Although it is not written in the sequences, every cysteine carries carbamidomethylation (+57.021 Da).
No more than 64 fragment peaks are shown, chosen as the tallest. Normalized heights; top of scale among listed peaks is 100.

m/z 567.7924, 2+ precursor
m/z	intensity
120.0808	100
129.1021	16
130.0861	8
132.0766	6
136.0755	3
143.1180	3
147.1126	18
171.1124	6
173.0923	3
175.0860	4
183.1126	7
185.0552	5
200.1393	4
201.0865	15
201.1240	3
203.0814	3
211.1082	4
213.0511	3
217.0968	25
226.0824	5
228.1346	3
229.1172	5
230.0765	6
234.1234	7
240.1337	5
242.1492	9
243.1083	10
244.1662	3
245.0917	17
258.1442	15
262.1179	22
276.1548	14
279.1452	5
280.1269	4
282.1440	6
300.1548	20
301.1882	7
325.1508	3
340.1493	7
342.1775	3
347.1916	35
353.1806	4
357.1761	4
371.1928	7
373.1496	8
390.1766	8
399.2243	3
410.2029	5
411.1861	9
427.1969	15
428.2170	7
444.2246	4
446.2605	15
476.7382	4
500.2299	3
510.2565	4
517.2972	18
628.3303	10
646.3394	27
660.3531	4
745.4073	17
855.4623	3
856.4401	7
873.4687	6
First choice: FNQVEAVAEK (confident)
PTMs: none
Chemical formula: C50H79N13O17
Bonds covered: 8 of 9
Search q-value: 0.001
Fragment assignments:
- 147.11: y1
- 276.15: y2
- 347.19: y3
- 446.26: y4
- 517.30: y5
- 646.34: y6
- 745.41: y7
- 873.47: y8
- 262.12: b2
- 390.18: b3
- 129.10: y1-H2O
- 130.09: y1-NH3
- 258.14: y2-H2O
- 628.33: y6-H2O
- 855.46: y8-H2O
- 856.44: y8-NH3
- 245.09: b2-NH3
- 373.15: b3-NH3
- 234.12: a2
- 143.12: int AV-CO
- 171.11: int AV
- 173.09: int EA-CO
- 200.14: int QV-CO
- 201.09: int EA
- 201.12: int VE-CO
- 211.11: int VE-H2O
- 228.13: int QV
- 229.12: int VE
- 242.15: int AVA
- 243.11: int NQ
- 282.14: int VEA-H2O
- 300.15: int VEA
- 342.18: int NQV
- 357.18: int QVE
- 371.19: int EAVA
- 399.22: int VEAV
- 120.08: F immonium

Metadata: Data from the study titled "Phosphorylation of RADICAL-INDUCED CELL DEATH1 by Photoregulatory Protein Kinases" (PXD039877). Sample source (organism): Arabidopsis thaliana. Experimental condition: material: recombinant GST-RCD1 protein; treatment: in vitro kinase assay with GST-PPK2; extract: TiO2 phosphopeptide enrichment. The protein sample was treated with trypsin for digestion. Spectra were recorded on Q Exactive HF using HCD fragmentation.